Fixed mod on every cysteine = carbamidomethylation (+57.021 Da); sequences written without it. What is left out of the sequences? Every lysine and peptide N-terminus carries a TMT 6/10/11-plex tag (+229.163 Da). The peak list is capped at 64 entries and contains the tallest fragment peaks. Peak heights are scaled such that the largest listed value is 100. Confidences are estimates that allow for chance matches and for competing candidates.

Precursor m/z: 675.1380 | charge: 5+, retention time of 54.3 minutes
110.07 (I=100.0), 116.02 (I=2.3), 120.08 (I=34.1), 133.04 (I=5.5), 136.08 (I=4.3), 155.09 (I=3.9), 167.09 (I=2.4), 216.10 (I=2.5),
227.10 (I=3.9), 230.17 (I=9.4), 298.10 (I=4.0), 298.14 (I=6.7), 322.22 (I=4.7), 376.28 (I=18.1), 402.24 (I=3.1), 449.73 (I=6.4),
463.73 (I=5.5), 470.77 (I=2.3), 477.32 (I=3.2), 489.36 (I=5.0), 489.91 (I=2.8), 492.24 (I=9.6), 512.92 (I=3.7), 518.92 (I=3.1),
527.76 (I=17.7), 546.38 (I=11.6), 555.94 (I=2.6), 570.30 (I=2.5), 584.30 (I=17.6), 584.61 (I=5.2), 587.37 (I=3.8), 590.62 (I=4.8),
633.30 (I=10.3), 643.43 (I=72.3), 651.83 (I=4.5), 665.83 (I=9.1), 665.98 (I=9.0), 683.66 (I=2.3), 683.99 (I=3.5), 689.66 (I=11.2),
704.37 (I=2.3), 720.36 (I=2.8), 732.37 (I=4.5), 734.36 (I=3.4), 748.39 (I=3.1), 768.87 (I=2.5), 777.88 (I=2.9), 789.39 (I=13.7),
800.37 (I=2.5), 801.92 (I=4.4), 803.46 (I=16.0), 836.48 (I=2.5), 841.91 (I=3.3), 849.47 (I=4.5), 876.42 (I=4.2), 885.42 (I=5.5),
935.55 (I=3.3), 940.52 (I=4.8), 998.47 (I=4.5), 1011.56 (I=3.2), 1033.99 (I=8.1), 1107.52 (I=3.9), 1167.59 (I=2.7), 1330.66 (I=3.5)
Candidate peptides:
1) WGCVGHGALYHSQSPEAFFAHCPGIK [0.99]
Chemical formula: C148[13C]8H225N39[15N]2O39S2 | Calculated monoisotopic mass: 3370.6534 Da | Precursor mass error: +0.1 ppm | Source protein: 2-oxoisovalerate dehydrogenase subunit beta, mitochondrial (Bckdhb, Q6P3A8) | Location: 184-209 | Precursor neutral mass: 3370.654 Da
Peak assignments: 376.28 -> y1, 489.36 -> y2, 546.38 -> y3, 643.43 -> y4, 322.22 -> y4^2, 803.46 -> y5, 402.24 -> y5^2, 940.52 -> y6, 470.77 -> y6^2, 1011.56 -> y7, 801.92 -> y12^2, 633.30 -> b3, 732.37 -> b4, 789.39 -> b5, 463.73 -> b6^2, 492.24 -> b7^2, 527.76 -> b8^2, 1167.59 -> b9, 584.30 -> b9^2, 1330.66 -> b10, 665.83 -> b10^2, 734.36 -> b11^2, 489.91 -> b11^3, 777.88 -> b12^2, 518.92 -> b12^3, 841.91 -> b13^2, 885.42 -> b14^2, 590.62 -> b14^3, 998.47 -> b16^2, 665.98 -> b16^3, 1033.99 -> b17^2, 689.66 -> b17^3, 1107.52 -> b18^2, 768.87 -> b12-H2O^2, 876.42 -> b14-H2O^2, 704.37 -> a4, 216.10 -> int(SQ), 227.10 -> int(PE), 298.10 -> int(HC), 298.14 -> int(PEA), 110.07 -> imm. H, 120.08 -> imm. F, 133.04 -> imm. C(cam), 136.08 -> imm. Y, 230.17 -> whole tag

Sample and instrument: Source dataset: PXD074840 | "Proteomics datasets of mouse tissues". The sample analysed here came from Mus musculus. Sample conditions: strain: C57BL/6N; sex: male and female mixed in TMT set. Enzyme: trypsin. The instrument was Orbitrap Exploris 240, and the fragmentation method was HCD.